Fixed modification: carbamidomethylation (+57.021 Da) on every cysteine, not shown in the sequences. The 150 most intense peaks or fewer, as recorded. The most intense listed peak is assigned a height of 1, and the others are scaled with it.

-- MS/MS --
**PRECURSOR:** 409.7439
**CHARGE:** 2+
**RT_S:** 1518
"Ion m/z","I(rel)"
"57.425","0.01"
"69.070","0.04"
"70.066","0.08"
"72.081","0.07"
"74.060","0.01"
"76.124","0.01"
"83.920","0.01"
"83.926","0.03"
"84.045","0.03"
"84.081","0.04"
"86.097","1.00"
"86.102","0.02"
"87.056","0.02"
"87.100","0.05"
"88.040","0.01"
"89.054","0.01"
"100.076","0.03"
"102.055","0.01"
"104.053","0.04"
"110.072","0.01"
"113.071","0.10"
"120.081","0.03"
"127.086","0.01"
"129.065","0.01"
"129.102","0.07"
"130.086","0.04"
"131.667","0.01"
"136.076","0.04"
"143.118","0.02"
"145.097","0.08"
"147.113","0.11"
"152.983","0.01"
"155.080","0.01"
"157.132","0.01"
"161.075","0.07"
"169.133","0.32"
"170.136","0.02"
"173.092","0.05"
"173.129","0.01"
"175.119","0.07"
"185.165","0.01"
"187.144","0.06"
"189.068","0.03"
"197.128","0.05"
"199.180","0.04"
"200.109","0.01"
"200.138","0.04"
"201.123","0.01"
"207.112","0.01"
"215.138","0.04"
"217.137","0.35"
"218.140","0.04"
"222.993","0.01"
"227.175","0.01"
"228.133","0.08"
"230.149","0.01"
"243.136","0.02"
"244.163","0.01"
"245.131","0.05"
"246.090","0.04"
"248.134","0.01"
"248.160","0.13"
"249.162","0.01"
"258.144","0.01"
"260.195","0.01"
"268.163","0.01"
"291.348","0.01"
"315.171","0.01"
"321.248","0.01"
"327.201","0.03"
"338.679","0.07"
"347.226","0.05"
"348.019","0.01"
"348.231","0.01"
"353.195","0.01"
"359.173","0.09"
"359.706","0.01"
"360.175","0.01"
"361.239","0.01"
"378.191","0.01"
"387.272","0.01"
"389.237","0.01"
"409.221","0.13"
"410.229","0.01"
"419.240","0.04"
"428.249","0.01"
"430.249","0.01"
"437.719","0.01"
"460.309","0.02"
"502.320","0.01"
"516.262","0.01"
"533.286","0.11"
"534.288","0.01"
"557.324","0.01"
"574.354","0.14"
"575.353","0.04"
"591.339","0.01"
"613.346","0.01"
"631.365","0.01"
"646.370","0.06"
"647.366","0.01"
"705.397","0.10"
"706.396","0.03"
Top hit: IMNLVTK [98%]
Modified residues: none
Calculated mass: 817.4732 Da
Explained intensity: 58%
Bonds covered: 6 of 6
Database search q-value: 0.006
From protein: STI1 domain-containing protein (PSYICH_LOCUS5181, A0A9P0CQ41)
Position in protein: 616-622
Order taken from the database: none
Peak annotations: [(86.10, "imm(L/I)"), (217.14, "a2"), (574.35, "y5"), (248.16, "y2"), (147.11, "y1"), (705.40, "y6"), (359.17, "b3"), (228.13, "int. NL"), (129.10, "y1-H2O"), (72.08, "imm(V)"), (87.10, "imm(L/I) isotope"), (347.23, "y3"), (245.13, "b2"), (104.05, "imm(M)"), (200.14, "int. NL-CO"), (130.09, "y1-NH3"), (84.08, "imm(K-NH3)"), (575.35, "y5 isotope"), (246.09, "int. MN"), (218.14, "a2 isotope"), (327.20, "int. NLV"), (706.40, "y6 isotope"), (460.31, "y4"), (87.06, "imm(N)"), (201.12, "int. VT"), (230.15, "y2-H2O"), (249.16, "y2 isotope"), (348.23, "y3 isotope"), (74.06, "imm(T)"), (353.20, "y6++"), (173.13, "int. VT-CO"), (428.25, "int. NLVT"), (360.18, "b3 isotope"), (557.32, "y5-NH3")]

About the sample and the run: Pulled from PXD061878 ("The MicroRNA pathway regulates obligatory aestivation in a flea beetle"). The sample originates from Psylliodes chrysocephalus. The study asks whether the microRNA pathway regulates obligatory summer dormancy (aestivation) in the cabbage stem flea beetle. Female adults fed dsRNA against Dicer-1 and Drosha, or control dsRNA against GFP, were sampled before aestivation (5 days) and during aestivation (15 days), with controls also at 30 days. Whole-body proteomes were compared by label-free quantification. Sample details: material: whole body, adult females (pool of 4). Digestion protease: trypsin. Precursors were fragmented using HCD; instrument: Q Exactive.